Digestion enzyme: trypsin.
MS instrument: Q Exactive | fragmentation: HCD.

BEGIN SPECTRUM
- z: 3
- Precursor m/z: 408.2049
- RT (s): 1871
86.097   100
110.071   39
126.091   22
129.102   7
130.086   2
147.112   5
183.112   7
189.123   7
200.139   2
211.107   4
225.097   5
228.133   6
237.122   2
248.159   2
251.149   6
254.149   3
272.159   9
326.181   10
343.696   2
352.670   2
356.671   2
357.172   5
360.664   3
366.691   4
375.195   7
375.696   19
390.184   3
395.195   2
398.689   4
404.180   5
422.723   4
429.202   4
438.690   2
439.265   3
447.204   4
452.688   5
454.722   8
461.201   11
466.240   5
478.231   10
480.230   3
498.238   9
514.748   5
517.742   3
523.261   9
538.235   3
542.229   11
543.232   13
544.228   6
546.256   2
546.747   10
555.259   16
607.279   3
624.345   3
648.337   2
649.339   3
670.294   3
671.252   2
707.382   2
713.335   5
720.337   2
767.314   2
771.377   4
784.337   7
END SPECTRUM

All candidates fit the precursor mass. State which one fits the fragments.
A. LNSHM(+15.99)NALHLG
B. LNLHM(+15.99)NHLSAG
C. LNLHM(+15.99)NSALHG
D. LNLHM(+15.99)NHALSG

LNSHM(+15.99)NALHLG, choice A. Matched ions (b and y): 11 for A, 3 for B, 4 for C and 3 for D.

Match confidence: 0.99
Identified fragments: 86.097 (immonium L/I); 110.071 (immonium H); 189.123 (y2+); 200.139 (a2+); 211.107 (b2-NH3+); 225.097 (internal-SH); 228.133 (b2+); 251.149 (internal-LH); 326.181 (y3+); 422.723 (y8-CH4SO++); 439.265 (y4+); 454.722 (y8++); 466.240 (y9-CH4SO++); 498.238 (y9++); 517.742 (b9++); 523.261 (y10-CH4SO++); 546.256 (y10-H2O++); 546.747 (y10-NH3++); 555.259 (y10++); 624.345 (y6+); 707.382 (y7-CH4SO+); 720.337 (b7-CH4SO+); 767.314 (b7-NH3+); 771.377 (y7+); 784.337 (b7+)